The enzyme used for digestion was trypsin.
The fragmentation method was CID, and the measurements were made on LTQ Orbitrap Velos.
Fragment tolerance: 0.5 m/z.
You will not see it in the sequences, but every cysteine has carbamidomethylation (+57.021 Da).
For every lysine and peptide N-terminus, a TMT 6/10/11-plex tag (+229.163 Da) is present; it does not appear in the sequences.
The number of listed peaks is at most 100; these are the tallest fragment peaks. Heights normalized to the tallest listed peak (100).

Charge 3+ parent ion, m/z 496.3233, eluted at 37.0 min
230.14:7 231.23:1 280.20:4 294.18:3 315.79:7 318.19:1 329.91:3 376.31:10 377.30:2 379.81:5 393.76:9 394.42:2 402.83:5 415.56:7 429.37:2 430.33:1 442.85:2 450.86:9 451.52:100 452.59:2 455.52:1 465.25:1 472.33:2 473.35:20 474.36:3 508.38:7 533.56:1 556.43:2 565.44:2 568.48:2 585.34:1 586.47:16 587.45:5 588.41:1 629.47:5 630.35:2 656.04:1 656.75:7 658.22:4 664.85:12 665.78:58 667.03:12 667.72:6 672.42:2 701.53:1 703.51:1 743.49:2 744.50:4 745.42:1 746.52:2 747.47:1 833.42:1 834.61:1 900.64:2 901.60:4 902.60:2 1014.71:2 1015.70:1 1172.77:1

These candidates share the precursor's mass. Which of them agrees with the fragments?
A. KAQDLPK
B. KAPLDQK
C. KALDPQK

Choice A, KAQDLPK. b and y ions that find a matching peak: 15 for A, 9 for B and 9 for C.

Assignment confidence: 0.99
Annotated peaks: [(451.52, "b4^2"), (473.35, "y2"), (586.47, "y3"), (376.31, "y1"), (393.76, "b3^2"), (450.86, "y6^2"), (415.56, "y5^2"), (901.60, "b4"), (329.91, "b2^2"), (474.36, "y2 iso1"), (377.30, "y1 iso1"), (568.48, "y3-H2O"), (902.60, "b4 iso1")]